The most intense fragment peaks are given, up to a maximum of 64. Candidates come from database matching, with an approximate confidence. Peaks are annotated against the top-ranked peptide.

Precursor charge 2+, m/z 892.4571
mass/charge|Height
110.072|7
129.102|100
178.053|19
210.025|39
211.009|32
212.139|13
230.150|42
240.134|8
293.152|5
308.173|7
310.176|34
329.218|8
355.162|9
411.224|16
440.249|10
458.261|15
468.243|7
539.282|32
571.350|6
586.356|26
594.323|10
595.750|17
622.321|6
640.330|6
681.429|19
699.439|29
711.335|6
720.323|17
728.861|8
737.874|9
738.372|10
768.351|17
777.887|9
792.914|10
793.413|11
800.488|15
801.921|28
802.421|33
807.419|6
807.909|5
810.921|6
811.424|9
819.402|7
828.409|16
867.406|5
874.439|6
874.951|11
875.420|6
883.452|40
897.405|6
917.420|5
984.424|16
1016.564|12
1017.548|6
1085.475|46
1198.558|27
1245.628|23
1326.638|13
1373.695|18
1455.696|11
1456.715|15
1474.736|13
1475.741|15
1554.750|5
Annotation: {"y_2": 310.18, "y_3": 411.22, "y_5": 539.28, "y_7": 711.34, "y_8": 768.35, "y_10": 984.42, "y_11": 1085.48, "y_12": 1198.56, "y_14": 1455.70, "y_15²⁺": 777.89, "y_16²⁺": 828.41, "b_2": 230.15, "b_3": 329.22, "b_4": 458.26, "b_5": 586.36, "b_6": 699.44, "b_7": 800.49, "b_9": 1016.56, "b_12": 1245.63, "b_14": 1373.70, "b_15": 1474.74, "b_15²⁺": 737.87, "b_16²⁺": 801.92, "y_2-NH3": 293.15, "y_16-H2O²⁺": 819.40, "b_2-H2O": 212.14, "b_4-H2O": 440.25, "b_6-H2O": 681.43, "b_15-H2O": 1456.72, "b_15-H2O²⁺": 728.86, "b_16-H2O²⁺": 792.91, "b_16-NH3²⁺": 793.41, "precursor-H2O²⁺": 883.45, "b_15²⁺ 13C": 738.37, "b_16²⁺ 13C": 802.42, "b_15 13C": 1475.74}
Matches:
#1 KTVEKITSEGGDGATKY - 0.99
Theoretical neutral mass: 1782.9000 Da
Error: -0.2 ppm
Cleavages seen: 13 of 16
From protein: Neurofilament medium polypeptide (NEFM, P07197)
Species: Homo sapiens

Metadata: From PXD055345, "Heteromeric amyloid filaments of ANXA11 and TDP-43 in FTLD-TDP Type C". Source species: Homo sapiens. Conditions of this sample: material: prefrontal cortex, sarkosyl-insoluble filament extract; clinical group: FTLD-TDP type C; extract: sarkosyl-insoluble, chymotrypsin digest; fraction: 1. Protease for the digest: chymotrypsin. Data were collected with HCD fragmentation on Q Exactive Plus.